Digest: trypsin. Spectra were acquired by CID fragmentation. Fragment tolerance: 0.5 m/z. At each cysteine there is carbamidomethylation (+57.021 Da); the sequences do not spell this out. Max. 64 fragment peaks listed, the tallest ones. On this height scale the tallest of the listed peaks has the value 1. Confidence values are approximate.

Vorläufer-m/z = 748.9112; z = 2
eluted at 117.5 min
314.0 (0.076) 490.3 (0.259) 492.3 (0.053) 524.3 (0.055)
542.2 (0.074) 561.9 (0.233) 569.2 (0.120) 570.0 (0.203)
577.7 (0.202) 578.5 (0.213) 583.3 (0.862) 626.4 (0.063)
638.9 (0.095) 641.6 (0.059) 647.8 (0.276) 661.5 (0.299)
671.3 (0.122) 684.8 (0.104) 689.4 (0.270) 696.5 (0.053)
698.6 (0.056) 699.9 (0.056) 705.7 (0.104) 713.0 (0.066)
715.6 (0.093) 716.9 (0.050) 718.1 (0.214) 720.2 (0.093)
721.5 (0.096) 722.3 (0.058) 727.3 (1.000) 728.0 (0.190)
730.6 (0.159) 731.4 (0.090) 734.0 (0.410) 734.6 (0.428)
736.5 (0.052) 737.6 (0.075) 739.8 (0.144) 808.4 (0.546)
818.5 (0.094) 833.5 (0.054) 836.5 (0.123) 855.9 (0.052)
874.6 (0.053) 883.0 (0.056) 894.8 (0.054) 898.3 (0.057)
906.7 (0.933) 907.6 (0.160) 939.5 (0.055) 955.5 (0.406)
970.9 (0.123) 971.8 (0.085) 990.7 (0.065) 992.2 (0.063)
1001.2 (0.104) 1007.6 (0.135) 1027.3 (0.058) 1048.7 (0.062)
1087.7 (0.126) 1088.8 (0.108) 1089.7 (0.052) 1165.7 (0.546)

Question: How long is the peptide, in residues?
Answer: 12 amino acid residues.

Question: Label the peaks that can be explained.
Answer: {"y4": 490.3, "y5": 661.5, "y6": 808.4, "y7": 955.5, "y9": 1165.7, "y9 2+": 583.3, "y10 2+": 647.8, "b5": 542.2, "b6": 689.4, "b7": 836.5, "b8": 1007.6, "b3-H2O": 314.0, "b5-H2O": 524.3, "b6-H2O": 671.3, "b7-H2O": 818.5, "prec-H2O 2+": 739.8}

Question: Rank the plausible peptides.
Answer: TTEPLFFK(+43.01)PVFK
Confidence: fairly confident, 90%

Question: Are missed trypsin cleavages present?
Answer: Zero missed sites.

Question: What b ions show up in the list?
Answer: b5, b6, b7 and b8.